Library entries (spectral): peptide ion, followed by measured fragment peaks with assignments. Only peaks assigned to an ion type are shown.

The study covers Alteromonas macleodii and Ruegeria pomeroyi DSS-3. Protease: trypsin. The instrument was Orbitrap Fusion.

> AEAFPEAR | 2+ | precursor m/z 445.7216
158.092 9 y1-NH3
173.092 84 a2
175.119 49 y1
201.087 100 b2
227.102 14 int(PE)
229.129 7 y2-NH3
236.629 18 y4²⁺
246.156 54 y2
272.124 37 b3
298.139 6 int(PEA)
375.199 6 y3
455.225 18 y4-NH3
472.251 97 y4
619.318 29 y5
690.355 80 y6
ID confidence: 99%

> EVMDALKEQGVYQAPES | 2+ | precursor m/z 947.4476
169.097 6 int(AP)
199.107 22 int(PE-CO)
201.123 9 a2
217.082 12 y2-H2O
227.102 50 int(PE)
229.118 7 b2
235.092 6 y2
247.075 3 int(MD)
292.129 12 int(YQ)
298.139 7 int(APE)
314.134 12 y3-H2O
318.111 5 int(MDA)
332.145 100 y3
363.166 5 int(YQA)
403.182 22 y4
457.176 6 b4-H2O
513.231 3 y5-H2O
546.222 7 b5
641.294 3 b6-H2O
659.306 5 b6
898.431 4 b8-H2O
916.445 5 b8
1044.499 4 b9
1101.523 3 b10
1182.576 3 b11-H2O
1200.590 6 b11
1363.659 3 b12
1545.731 3 b14-NH3
1562.748 6 b14
ID confidence: 99%